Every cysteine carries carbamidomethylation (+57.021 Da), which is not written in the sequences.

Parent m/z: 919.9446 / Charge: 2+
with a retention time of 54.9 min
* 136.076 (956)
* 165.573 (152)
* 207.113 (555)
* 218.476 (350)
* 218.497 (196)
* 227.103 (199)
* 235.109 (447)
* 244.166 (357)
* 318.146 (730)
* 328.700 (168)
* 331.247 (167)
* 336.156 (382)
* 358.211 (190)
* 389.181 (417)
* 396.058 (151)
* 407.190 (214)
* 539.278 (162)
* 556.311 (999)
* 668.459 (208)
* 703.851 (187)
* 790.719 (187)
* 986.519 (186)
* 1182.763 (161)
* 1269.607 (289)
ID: AYTAYGPESTELPTNPK
Chance of being right: 99%
Elemental formula: C82H123N19O29; Precursor mass error: +0.7 ppm; From protein: Elongation factor 1-beta (KXV57_005059, A0A229WFX8); Organism: Aspergillus fumigatus; Measured neutral mass: 1837.875 Da
Fragment ions:
136.076: imm Y
207.113: a2
227.103: PE internal
235.109: b2
244.166: y2
318.146: b3-H2O
336.156: b3
358.211: y3
389.181: b4-H2O
407.190: b4
539.278: y5-NH3
556.311: y5
986.519: y9

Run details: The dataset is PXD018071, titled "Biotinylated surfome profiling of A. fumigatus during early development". Taxonomy: Aspergillus fumigatus CEA10. Surface proteins of Aspergillus fumigatus were labelled with Sulfo-NHS-LC-Biotin at several developmental stages (dormant conidia, swollen conidia, germlings, hyphae). Biotinylated samples were compared with non-biotinylated controls, and PBS and SDS extracts were analysed separately. Sample conditions: strain: CEA10; extract: SDS buffer extract. Protein cleavage by trypsin. Spectra were acquired on Q Exactive HF.